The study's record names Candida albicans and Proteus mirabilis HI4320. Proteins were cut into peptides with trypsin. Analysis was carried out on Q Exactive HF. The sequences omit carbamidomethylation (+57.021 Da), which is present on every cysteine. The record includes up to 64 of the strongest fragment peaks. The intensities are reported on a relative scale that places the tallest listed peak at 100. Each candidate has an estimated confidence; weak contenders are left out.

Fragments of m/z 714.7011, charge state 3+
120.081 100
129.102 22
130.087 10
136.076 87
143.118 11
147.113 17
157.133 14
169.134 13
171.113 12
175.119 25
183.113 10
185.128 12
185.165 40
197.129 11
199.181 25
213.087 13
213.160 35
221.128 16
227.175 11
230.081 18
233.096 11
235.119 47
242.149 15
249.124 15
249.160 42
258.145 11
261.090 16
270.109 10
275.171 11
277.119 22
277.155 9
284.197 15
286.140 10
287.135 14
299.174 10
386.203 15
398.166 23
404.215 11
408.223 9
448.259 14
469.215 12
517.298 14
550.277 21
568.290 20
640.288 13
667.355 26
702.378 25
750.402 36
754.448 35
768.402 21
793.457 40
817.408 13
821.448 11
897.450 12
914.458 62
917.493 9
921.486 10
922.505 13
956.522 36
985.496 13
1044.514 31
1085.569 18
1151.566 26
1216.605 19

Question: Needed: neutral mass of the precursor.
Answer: 2141.081 Da, where the mass equals 3 times (m/z − 1.00728).

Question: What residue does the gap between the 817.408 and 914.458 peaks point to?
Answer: The interval measures 97.050 and matches proline (P), residue mass 97.053.

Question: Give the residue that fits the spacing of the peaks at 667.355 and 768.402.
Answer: The difference is 101.047, which corresponds to threonine (T), residue mass 101.048.

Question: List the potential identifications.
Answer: PHFSVVTFEIAPDGQLEQK
Confidence: 99%

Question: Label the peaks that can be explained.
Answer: immonium F 120.08; y1-H2O 129.10; y1-NH3 130.09; y1 147.11; b2 235.12; y2-NH3 258.15; PDG internal 270.11; y2 275.17; GQL internal 299.17; y3-H2O 386.20; PDGQ internal 398.17; y3 404.22; b4 469.22; y4 517.30; b5-H2O 550.28; b5 568.29; b6 667.36; y6 702.38; b7-H2O 750.40; b7 768.40; y7 817.41; y8 914.46; y9 985.50; b9 1044.51

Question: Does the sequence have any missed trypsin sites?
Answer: No missed sites.

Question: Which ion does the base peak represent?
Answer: The ion observed at m/z 120.081 is immonium F. It represents the immonium ion of phenylalanine.

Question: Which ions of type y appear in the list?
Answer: y1, y2, y3, y4, y6, y7, y8 and y9.